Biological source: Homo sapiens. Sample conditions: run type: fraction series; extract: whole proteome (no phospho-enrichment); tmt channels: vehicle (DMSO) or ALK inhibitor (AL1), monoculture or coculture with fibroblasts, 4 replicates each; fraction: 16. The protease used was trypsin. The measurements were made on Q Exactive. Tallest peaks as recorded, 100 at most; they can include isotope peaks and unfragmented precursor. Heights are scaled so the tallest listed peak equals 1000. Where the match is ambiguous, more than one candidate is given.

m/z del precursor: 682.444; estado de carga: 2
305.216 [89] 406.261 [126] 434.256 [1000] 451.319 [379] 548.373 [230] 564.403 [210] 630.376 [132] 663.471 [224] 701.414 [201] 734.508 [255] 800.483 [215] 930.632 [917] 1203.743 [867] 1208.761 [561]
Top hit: [+304.2071]-EPVAVLK[+304.2071]
Certainty: 99%
Modifications: a TMTpro tag on the N-terminus and a TMTpro tag on K7 | Molecular formula: C51[13C]14H112N10[15N]4O16 | Explained intensity: 69% | Protein match: Beta-hexosaminidase subunit beta (HEXB, P07686) | Location: 155-161
Annotated peaks: 451.319 y1 +K[+304.2071], 564.403 y2 +L, 663.471 y3 +V, 734.508 y4 +A, 930.632 y6 +PV, 434.256 b1 +[+304.2071]-E, 630.376 b3 +PV, 701.414 b4 +A, 800.483 b5 +V, 406.261 a1, 305.216 tag ion